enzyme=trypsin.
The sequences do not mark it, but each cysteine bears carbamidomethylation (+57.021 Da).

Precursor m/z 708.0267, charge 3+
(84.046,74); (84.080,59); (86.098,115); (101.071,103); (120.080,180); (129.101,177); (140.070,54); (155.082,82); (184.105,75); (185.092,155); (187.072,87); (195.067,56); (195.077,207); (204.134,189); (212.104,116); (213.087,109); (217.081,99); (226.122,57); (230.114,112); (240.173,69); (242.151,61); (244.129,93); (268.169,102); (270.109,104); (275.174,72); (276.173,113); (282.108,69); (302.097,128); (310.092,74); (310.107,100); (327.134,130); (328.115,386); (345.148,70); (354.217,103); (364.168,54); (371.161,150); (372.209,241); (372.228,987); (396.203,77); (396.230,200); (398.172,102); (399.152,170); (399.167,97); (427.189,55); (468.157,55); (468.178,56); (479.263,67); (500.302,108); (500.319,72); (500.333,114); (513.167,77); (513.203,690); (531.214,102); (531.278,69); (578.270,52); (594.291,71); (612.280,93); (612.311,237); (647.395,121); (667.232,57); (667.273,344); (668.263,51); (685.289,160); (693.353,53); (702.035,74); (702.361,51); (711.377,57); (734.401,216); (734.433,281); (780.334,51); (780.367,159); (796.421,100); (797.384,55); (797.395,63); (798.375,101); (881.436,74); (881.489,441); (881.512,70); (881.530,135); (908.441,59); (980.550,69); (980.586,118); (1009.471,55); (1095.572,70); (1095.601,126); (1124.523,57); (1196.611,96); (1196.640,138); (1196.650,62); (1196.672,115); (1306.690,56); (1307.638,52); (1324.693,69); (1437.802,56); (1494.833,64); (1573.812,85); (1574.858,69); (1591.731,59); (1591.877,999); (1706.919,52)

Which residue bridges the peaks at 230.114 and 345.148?
The step is 115.034; aspartate (D) has residue mass 115.027 and matches it.

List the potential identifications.
QTDADPGLQTDVFSFKPAGK
Probability correct: 99%

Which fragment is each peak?
y2 = 204.134, y3 = 275.174, y4 = 372.228, y5 = 500.319, y6 = 647.395, y7 = 734.433, y8 = 881.489, y9 = 980.550, y10 = 1095.572, y11 = 1196.640, y12 = 1324.693, y13 = 1437.802, y14 = 1494.833, y15 = 1591.877, y15++ = 796.421, y16 = 1706.919, b2 = 230.114, b3 = 345.148, b5 = 531.214, b7 = 685.289, b8 = 798.375, y1-H2O = 129.101, y4-H2O = 354.217, y5-NH3++ = 242.151, y12-H2O = 1306.690, y12-NH3 = 1307.638, y15-H2O = 1573.812, y15-NH3 = 1574.858, b2-H2O = 212.104, b2-NH3 = 213.087, b3-H2O = 327.134, b3-NH3 = 328.115, b4-H2O = 398.172, b4-NH3 = 399.152, b5-H2O = 513.203, b7-H2O = 667.273, b7-NH3 = 668.263, b8-H2O = 780.367, b9-H2O = 908.441, b10-H2O = 1009.471, b11-H2O = 1124.523, a1 = 101.071, precursor-H2O+++ = 702.035, precursor-NH3+++ = 702.361, internal PG = 155.082, internal DA = 187.072, internal TD = 217.081, internal PAG = 226.122, internal PGL = 268.169, internal DPG = 270.109, internal FK = 276.173, internal DAD = 302.097, internal PGLQ = 396.230, internal PGLQTD = 612.311, immonium Q-NH3 = 84.046, immonium K-NH3 = 84.080, immonium L/I = 86.098, immonium F = 120.080

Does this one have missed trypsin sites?
There are none.